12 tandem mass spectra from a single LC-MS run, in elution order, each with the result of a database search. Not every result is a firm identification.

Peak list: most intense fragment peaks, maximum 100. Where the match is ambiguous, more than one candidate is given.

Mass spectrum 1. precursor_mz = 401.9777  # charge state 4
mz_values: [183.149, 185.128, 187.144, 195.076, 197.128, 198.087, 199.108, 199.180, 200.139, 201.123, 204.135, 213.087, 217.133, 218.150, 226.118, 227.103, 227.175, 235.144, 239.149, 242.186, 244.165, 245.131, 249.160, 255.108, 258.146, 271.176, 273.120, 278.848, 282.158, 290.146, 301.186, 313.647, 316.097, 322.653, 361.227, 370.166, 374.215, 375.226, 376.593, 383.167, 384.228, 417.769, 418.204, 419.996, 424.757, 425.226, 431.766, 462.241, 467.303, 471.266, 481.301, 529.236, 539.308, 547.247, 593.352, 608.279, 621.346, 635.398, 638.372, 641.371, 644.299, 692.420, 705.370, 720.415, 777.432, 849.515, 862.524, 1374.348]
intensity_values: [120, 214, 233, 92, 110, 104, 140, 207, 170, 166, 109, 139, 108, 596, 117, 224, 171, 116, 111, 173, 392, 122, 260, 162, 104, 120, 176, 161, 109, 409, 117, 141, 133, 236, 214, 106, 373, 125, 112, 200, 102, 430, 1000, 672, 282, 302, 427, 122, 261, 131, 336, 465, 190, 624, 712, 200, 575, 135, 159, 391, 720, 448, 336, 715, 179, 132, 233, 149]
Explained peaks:
| m/z | ion |
|---|---|
| 290.15 | y2 |
| 418.20 | y3 |
| 547.25 | y4 |
| 644.30 | y5 |
| 322.65 | y5^2+ |
| 242.19 | b2 |
| 862.52 | b8 |
| 431.77 | b8^2+ |
| 481.30 | b9^2+ |
| 273.12 | y2-NH3 |
| 529.24 | y4-H2O |
| 313.65 | y5-H2O^2+ |
| 425.23 | internal GPNR |
Best candidate: LKGPNRPVVPEQDR (confidence 0.90)
Elemental formula: C69H117N23O21
Organism: Chlorobaculum tepidum

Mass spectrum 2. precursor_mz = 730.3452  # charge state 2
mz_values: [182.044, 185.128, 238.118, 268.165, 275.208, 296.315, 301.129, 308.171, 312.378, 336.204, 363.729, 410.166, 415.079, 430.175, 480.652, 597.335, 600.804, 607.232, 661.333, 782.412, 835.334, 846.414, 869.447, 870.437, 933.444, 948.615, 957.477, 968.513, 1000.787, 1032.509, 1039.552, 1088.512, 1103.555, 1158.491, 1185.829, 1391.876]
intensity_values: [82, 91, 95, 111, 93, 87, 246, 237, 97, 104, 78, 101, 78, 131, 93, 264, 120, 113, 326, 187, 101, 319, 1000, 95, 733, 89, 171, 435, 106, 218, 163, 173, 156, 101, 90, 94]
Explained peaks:
| m/z | ion |
|---|---|
| 661.33 | y5 |
| 846.41 | y7 |
| 933.44 | y8 |
| 1032.51 | y9 |
| 1103.56 | y10 |
| 600.80 | y11^2+ |
| 597.34 | y5-CH4SO |
| 782.41 | y7-CH4SO |
| 869.45 | y8-CH4SO |
| 968.51 | y9-CH4SO |
| 1039.55 | y10-CH4SO |
| 410.17 | b5-H2O |
| 268.17 | internal PAV |
| 430.18 | internal GQPM[Oxidation] |
Best candidate: DGSPAVSGQPM[Oxidation]LER (confidence 0.90)
Elemental formula: C59H98N18O23S
Organism: Chlorobaculum tepidum

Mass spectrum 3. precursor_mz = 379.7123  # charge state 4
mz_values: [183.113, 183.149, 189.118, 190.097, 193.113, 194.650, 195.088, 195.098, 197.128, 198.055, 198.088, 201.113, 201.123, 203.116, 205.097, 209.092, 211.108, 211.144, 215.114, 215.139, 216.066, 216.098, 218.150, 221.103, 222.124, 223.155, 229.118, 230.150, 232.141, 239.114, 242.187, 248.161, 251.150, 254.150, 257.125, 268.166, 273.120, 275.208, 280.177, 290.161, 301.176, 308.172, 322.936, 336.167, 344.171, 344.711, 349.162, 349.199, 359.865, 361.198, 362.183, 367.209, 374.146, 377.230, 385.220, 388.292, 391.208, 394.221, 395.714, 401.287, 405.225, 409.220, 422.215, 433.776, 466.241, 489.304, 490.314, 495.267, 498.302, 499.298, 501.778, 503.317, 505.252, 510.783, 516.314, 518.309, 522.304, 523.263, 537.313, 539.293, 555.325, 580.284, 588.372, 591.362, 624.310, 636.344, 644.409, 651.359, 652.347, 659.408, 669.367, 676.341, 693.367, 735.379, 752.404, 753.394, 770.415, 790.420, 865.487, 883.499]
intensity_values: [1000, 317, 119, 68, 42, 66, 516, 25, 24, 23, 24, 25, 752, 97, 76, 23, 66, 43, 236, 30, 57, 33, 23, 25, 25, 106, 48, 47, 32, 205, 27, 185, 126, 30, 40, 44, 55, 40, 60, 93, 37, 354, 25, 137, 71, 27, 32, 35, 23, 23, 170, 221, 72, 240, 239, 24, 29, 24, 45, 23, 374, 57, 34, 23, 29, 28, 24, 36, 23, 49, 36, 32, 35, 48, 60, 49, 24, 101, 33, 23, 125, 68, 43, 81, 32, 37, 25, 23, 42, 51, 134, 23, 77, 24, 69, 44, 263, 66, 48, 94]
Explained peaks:
| m/z | ion |
|---|---|
| 248.16 | y2 |
| 385.22 | y3 |
| 193.11 | y3^2+ |
| 498.30 | y4 |
| 555.33 | y5 |
| 669.37 | y6 |
| 770.42 | y7 |
| 883.50 | y8 |
| 510.78 | y9^2+ |
| 539.29 | y10^2+ |
| 359.87 | y10^3+ |
| 229.12 | b2 |
| 230.15 | y2-H2O |
| 367.21 | y3-H2O |
| 537.31 | y5-H2O |
| 651.36 | y6-H2O |
| 652.35 | y6-NH3 |
| 752.40 | y7-H2O |
| 753.39 | y7-NH3 |
| 865.49 | y8-H2O |
| 501.78 | y9-H2O^2+ |
| 211.11 | b2-H2O |
| 201.12 | a2 |
| 268.17 | internal PIG |
| 273.12 | internal TNG |
| 308.17 | internal IGH |
| 405.23 | internal PIGH |
| 409.22 | internal GHIT |
| 422.22 | internal NGIH |
| 466.24 | internal HITN |
| 518.31 | internal PIGHI |
Best candidate: EVPIGHITNGIHTK (confidence 0.99)
Elemental formula: C67H110N20O20
Organism: Chlorobaculum tepidum

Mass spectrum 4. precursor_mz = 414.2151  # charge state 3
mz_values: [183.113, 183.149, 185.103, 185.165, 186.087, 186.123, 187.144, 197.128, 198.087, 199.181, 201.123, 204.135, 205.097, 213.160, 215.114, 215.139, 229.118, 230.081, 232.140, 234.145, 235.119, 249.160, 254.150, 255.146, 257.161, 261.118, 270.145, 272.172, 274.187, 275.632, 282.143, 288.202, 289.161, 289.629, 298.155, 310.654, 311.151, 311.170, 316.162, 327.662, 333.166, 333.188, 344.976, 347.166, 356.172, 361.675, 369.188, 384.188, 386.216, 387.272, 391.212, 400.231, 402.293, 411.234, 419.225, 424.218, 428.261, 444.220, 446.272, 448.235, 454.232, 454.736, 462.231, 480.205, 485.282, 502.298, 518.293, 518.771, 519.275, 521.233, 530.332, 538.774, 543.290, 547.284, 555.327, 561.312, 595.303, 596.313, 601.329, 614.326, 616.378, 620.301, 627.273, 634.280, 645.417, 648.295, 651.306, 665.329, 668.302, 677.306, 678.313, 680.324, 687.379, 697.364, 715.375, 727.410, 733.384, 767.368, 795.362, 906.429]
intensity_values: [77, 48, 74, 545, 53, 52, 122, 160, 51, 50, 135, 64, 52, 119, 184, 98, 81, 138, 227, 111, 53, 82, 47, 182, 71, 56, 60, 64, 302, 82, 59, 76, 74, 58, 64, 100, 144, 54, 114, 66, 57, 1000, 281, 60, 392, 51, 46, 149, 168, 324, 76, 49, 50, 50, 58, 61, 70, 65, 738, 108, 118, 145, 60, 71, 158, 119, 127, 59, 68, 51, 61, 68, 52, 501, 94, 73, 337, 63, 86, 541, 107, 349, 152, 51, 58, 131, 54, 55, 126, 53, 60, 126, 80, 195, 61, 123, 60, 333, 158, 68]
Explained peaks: none
Best candidate: no peptide assigned

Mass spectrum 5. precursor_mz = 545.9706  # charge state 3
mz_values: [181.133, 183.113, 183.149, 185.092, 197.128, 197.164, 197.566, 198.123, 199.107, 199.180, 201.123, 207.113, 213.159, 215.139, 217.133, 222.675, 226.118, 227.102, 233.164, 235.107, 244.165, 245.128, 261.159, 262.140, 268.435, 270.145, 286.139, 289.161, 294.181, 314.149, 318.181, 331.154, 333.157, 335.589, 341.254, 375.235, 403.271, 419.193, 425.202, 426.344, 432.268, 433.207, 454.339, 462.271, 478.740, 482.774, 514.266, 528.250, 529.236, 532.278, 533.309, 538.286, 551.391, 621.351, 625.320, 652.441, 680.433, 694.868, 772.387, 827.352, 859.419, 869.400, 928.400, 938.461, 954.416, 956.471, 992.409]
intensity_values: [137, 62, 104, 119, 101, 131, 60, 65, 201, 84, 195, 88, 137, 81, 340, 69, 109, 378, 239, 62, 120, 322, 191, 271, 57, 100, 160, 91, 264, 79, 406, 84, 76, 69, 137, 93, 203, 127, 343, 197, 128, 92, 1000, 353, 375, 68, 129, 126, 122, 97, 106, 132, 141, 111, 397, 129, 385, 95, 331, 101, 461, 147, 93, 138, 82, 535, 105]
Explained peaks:
| m/z | ion |
|---|---|
| 262.14 | y2 |
| 425.20 | y3 |
| 538.29 | y4 |
| 625.32 | y5 |
| 772.39 | y6 |
| 859.42 | y7 |
| 956.47 | y8 |
| 478.74 | y8^2+ |
| 341.25 | b3 |
| 454.34 | b4 |
| 551.39 | b5 |
| 680.43 | b6 |
| 938.46 | y8-H2O |
| 426.34 | a4 |
| 652.44 | a6 |
| 419.19 | internal PSFS |
| 532.28 | internal PSFSL |
Best candidate: KVLIPEPSFSLYDK (confidence 0.99)
Elemental formula: C78H122N16O22
Organism: Chlorobaculum tepidum

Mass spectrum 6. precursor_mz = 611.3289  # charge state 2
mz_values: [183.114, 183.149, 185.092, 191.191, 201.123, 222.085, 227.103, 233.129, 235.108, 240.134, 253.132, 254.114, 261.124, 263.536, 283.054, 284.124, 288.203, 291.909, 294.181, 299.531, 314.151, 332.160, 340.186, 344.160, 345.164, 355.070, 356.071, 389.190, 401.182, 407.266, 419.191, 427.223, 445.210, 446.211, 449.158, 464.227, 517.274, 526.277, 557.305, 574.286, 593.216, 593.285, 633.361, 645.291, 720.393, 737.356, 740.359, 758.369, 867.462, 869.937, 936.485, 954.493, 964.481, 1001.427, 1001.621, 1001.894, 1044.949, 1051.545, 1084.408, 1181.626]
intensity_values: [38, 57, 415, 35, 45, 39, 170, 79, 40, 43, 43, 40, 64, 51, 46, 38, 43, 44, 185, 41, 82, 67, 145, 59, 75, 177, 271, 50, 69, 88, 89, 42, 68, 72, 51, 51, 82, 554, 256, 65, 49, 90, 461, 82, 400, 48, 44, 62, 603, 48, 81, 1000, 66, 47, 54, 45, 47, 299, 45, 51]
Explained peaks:
| m/z | ion |
|---|---|
| 294.18 | y2 |
| 407.27 | y3 |
| 633.36 | y5 |
| 720.39 | y6 |
| 867.46 | y7 |
| 954.49 | y8 |
| 1051.55 | y9 |
| 526.28 | y9^2+ |
| 936.49 | y8-H2O |
| 517.27 | y9-H2O^2+ |
| 185.09 | internal PS |
| 227.10 | internal PE |
| 235.11 | internal SF |
| 314.15 | internal PSF-H2O |
| 332.16 | internal PSF |
| 340.19 | internal PEI |
| 419.19 | internal PSFS |
| 645.29 | internal PSFSPE |
Best candidate: GIPSFSPEIFK (confidence 0.99)
Elemental formula: C59H88N12O16
Organism: Chlorobaculum tepidum

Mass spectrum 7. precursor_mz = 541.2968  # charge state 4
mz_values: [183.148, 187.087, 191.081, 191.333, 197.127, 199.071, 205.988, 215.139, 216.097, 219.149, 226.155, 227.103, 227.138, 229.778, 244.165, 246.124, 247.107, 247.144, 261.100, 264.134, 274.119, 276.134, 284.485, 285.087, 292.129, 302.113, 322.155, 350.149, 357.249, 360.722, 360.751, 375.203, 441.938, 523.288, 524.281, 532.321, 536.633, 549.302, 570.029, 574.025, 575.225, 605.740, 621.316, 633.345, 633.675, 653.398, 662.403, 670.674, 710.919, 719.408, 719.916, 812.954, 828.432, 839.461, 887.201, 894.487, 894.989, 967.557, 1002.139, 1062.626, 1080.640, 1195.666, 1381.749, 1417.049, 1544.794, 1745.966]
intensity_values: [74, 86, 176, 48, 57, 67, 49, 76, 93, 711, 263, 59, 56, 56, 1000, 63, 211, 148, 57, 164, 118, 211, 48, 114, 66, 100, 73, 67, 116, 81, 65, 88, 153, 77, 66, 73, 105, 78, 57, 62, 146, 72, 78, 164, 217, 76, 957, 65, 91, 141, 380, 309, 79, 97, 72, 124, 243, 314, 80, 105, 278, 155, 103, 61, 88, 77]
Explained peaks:
| m/z | ion |
|---|---|
| 244.17 | y2 |
| 357.25 | y3 |
| 662.40 | y11^2+ |
| 441.94 | y11^3+ |
| 719.92 | y12^2+ |
| 812.95 | y13^2+ |
| 894.49 | y14^2+ |
| 247.14 | b2 |
| 375.20 | b3 |
| 226.16 | y2-H2O |
| 227.14 | y2-NH3 |
| 653.40 | y11-H2O^2+ |
| 219.15 | a2 |
| 197.13 | internal TI-H2O |
| 215.14 | internal TI |
| 227.10 | internal PE |
| 264.13 | internal QY-CO |
| 274.12 | internal WD-CO |
| 276.13 | internal FQ |
| 292.13 | internal QY |
| 302.11 | internal WD |
| 322.16 | internal YW-CO |
| 350.15 | internal YW |
| 894.99 | y14^2+ 13C |
Best candidate: VFQYWDPERIETIKLPK (confidence 0.90)
Elemental formula: C103H156N24O27
Organism: Chlorobaculum tepidum

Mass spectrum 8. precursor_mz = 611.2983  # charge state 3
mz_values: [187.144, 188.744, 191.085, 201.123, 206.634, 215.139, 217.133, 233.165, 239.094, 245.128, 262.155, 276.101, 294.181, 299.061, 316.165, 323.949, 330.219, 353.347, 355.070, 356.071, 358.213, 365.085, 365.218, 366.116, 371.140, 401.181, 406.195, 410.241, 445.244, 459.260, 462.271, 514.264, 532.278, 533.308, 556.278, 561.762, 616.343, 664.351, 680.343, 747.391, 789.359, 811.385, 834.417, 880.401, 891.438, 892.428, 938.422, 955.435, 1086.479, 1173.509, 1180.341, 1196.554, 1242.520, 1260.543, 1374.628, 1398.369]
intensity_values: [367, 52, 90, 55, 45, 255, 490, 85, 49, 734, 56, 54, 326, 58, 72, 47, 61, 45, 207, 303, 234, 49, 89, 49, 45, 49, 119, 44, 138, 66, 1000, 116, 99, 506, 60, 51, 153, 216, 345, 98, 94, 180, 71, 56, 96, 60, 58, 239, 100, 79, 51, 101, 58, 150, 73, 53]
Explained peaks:
| m/z | ion |
|---|---|
| 294.18 | y2 |
| 365.22 | y3 |
| 462.27 | y4 |
| 533.31 | y5 |
| 680.34 | y6 |
| 811.39 | y7 |
| 406.20 | y7^2+ |
| 955.44 | y9 |
| 1086.48 | y10 |
| 1173.51 | y11 |
| 1260.54 | y12 |
| 215.14 | b2 |
| 459.26 | b4 |
| 445.24 | y4-NH3 |
| 616.34 | y6-CH4SO |
| 747.39 | y7-CH4SO |
| 834.42 | y8-CH4SO |
| 880.40 | y8-H2O |
| 891.44 | y9-CH4SO |
| 1242.52 | y12-H2O |
| 187.14 | a2 |
| 201.12 | internal IS |
| 217.13 | internal PF-CO |
| 245.13 | internal PF |
| 276.10 | internal SMG |
| 316.17 | internal PAF |
| 358.21 | internal PFI |
| 366.12 | internal SMM[Oxidation] |
| 532.28 | internal PFISS |
Best candidate: LTPFISSMGSMM[Oxidation]APAFK (confidence 0.50) or LTPFISSMGSM[Oxidation]MAPAFK (confidence 0.45)
The fragments leave the site open.
Organism: Chlorobaculum tepidum

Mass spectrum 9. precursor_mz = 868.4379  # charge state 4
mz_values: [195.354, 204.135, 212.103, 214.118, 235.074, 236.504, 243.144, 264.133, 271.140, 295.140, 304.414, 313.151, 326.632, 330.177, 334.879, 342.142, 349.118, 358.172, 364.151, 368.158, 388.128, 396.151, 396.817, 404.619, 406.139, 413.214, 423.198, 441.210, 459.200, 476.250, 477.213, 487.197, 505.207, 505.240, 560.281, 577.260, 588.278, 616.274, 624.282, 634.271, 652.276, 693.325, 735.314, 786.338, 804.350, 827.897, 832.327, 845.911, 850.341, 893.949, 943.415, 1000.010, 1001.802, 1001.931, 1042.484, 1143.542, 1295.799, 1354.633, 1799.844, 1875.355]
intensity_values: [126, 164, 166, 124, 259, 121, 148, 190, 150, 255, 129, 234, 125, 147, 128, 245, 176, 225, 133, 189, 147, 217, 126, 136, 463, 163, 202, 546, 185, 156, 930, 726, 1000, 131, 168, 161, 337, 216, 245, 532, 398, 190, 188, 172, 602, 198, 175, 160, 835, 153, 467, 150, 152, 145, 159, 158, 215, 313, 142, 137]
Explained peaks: none
Best candidate: not identified
A peptide near this m/z would explain some peaks: QYIAANHKLDGYDVTLLTVPNTVSYSMGVDGK/4 at m/z 868.19, with y2 204.14, b4 476.25, y7 693.33, y9 943.42, y10 1042.48, y11 1143.54, y13 1354.63

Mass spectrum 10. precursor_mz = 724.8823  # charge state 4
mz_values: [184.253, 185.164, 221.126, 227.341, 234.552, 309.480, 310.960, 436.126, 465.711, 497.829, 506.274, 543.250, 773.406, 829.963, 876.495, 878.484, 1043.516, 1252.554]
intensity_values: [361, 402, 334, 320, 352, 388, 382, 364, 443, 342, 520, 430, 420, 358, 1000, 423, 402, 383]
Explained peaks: none
Best candidate: no reliable match

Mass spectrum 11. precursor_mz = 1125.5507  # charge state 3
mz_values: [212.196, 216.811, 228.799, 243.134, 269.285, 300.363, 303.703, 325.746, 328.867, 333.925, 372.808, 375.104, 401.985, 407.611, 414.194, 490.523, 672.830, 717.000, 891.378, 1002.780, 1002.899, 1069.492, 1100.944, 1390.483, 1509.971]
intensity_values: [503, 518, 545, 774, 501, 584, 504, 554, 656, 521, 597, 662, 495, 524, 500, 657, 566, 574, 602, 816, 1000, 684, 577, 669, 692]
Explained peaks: none
Best candidate: no peptide assigned

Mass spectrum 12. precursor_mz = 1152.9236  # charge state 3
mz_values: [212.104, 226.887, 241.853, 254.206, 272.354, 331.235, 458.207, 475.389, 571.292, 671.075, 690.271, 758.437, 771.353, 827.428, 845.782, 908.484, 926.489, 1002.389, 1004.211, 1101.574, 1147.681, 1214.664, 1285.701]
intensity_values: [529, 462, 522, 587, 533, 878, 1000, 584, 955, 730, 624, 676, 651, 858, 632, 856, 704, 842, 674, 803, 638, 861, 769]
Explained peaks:
| m/z | ion |
|---|---|
| 331.24 | y3 |
| 758.44 | y7 |
| 1101.57 | y10 |
| 1214.66 | y11 |
| 1285.70 | y12 |
| 827.43 | b9 |
| 926.49 | b10 |
| 908.48 | b10-H2O |
| 458.21 | internal VPNM[Oxidation] |
| 571.29 | internal PNM[Oxidation]VL |
Best candidate: AVGSSQPISVPNM[Oxidation]VLNTIM[Oxidation]AEALDDLNAEILAK (confidence 0.60)

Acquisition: Sample source (organism): Chlorobaculum tepidum TLS. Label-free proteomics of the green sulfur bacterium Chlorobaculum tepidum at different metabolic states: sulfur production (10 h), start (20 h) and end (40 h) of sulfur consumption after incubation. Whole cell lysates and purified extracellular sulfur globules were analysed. Recorded for this sample: material: whole cell lysate; time: 40 hours post incubation. The proteins were cleaved with trypsin. Fragmentation mode: HCD.